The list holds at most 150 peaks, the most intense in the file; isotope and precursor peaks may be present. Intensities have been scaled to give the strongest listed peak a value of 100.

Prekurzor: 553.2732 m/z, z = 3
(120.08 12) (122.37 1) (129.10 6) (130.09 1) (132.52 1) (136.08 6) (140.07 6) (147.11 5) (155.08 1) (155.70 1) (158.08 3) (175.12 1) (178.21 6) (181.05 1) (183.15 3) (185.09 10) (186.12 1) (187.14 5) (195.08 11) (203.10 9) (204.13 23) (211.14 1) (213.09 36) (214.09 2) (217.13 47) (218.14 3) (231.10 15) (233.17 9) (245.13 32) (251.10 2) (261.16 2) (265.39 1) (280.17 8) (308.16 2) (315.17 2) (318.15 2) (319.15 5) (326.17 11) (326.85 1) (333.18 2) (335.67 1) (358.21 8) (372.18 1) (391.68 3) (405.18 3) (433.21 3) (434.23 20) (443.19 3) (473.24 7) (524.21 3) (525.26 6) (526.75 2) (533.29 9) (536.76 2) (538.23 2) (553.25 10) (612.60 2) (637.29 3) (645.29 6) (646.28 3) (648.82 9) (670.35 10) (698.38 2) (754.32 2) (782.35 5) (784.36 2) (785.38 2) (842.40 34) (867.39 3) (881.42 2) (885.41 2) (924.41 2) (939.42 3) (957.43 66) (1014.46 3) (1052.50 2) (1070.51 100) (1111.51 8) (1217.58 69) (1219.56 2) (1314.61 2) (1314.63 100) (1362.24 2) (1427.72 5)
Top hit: ETLPFLDGDHVTEGK
Confidence in the match: 99%
Close rivals: none
Mods: none
Chemical formula: C73H112N18O26
Precursor error: -1.1 ppm
Matched intensity: 81%
Bond coverage: 13 of 14
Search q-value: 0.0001
Source protein: isoleucine--tRNA ligase (LOC113494367, A0A7E5VJG9)
Location: 351-365
Protein's organism: Trichoplusia ni
Measured neutral mass: 1656.798 Da
Fragment assignments: immonium F at 120.08 | y1-H2O+ at 129.10 | y1-NH3+ at 130.09 | y1+ at 147.11 | int. LP-CO at 183.15 | y2-H2O+ at 186.12 | a2+ at 203.10 | y2+ at 204.13 | int. LP at 211.14 | b2-H2O+ at 213.09 | b2-H2O+ 13C at 214.09 | int. PF-CO at 217.13 | int. PF-CO 13C at 218.14 | b2+ at 231.10 | int. FL-CO at 233.17 | int. PF at 245.13 | int. FL at 261.16 | y3-H2O+ at 315.17 | b3-H2O+ at 326.17 | y3+ at 333.18 | y6++ at 335.67 | int. LPF at 358.21 | y4+ at 434.23 | int. PFLD at 473.24 | y10-H2O++ at 526.75 | y5+ at 533.29 | int. PFLDGD at 645.29 | y12-H2O++ at 648.82 | y6+ at 670.35 | y7+ at 785.38 | y8+ at 842.40 | y9-H2O+ at 939.42 | y9+ at 957.43 | y10-H2O+ at 1052.50 | y10+ at 1070.51 | y11+ at 1217.58 | y12+ at 1314.63 | y13+ at 1427.72

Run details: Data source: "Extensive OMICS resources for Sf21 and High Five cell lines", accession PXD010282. Species in the dataset: Spodoptera frugiperda and Trichoplusia ni. Proteins were proteolysed with trypsin. Fragment peaks have been charge-reduced to 1+ wherever their charge could be determined.